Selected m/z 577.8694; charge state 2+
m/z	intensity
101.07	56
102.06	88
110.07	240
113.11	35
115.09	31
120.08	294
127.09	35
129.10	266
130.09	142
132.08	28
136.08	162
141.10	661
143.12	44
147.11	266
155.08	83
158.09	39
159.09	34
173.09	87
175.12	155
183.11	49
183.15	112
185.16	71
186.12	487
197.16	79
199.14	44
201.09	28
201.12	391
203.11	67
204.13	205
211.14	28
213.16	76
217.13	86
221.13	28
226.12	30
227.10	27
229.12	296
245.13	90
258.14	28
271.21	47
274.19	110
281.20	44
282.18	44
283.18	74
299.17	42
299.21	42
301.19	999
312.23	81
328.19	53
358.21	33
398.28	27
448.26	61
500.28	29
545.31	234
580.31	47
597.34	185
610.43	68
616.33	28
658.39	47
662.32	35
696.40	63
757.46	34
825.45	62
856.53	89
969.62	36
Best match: (+57.02)-KLVVLPFPGK
Chance of being right: 70%
Runners-up: K(+57.02)LVVLPFPGK (prob. 20%)
Organism: Rattus norvegicus
Peak labels (first sequence): immonium F at 120.08 | int. PG-CO at 127.09 | y1-H2O at 129.10 | y1-NH3 at 130.09 | y1 at 147.11 | int. PG at 155.08 | int. LP-CO at 183.15 | int. LV-CO at 185.16 | b1 at 186.12 | int. VV at 199.14 | y2 at 204.13 | int. LP at 211.14 | int. LV at 213.16 | int. PF-CO at 217.13 | int. PF at 245.13 | a2 at 271.21 | b2-H2O at 281.20 | b2-NH3 at 282.18 | y3-H2O at 283.18 | b2 at 299.21 | y3 at 301.19 | int. LVV at 312.23 | int. LPF at 358.21 | b3 at 398.28 | y4 at 448.26 | y5 at 545.31 | b5 at 610.43 | y6 at 658.39 | y7 at 757.46 | y8 at 856.53 | y9 at 969.62

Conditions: Derived from Rattus norvegicus. Recorded for this sample: method: nanoLC-MS/MS, data-dependent acquisition, label-free. The protease here was trypsin.